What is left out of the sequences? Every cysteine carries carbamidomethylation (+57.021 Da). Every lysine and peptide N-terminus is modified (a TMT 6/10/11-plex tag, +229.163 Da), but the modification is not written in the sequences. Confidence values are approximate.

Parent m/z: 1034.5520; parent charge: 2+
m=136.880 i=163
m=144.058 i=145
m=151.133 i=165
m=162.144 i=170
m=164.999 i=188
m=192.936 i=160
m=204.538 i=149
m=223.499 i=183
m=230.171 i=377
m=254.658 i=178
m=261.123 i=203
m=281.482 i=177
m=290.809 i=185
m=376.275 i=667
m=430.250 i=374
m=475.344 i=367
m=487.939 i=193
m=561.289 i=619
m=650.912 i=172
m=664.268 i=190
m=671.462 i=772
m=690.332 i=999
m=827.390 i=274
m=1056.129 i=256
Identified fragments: 376.275 [y1+], 475.344 [y2+], 671.462 [y4+], 430.250 [b2+], 561.289 [b3+], 690.332 [b4+], 827.390 [b5+], 261.123 [internal-PY], 230.171 [intact tag]
Plausible peptides:
- EAMEHPYFYPVVK (99%)
Elemental formula: C93[13C]8H148N18[15N]2O24S
Calculated mass: 2067.0905 Da
Precursor mass error: -0.5 ppm
Matched intensity: 63%
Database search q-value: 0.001
From protein: Casein kinase II subunit alpha' (CSNK2A2, P19784)
Location: 318-330
Species: Homo sapiens

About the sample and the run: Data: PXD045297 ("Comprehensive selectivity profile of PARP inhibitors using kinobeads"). The biological material was derived from Homo sapiens. The sample: material: lysate mix of HEK293, K-562, HepG2 cells and placenta; method: kinobeads pull-down, TMT labelled. The proteins were cleaved with trypsin.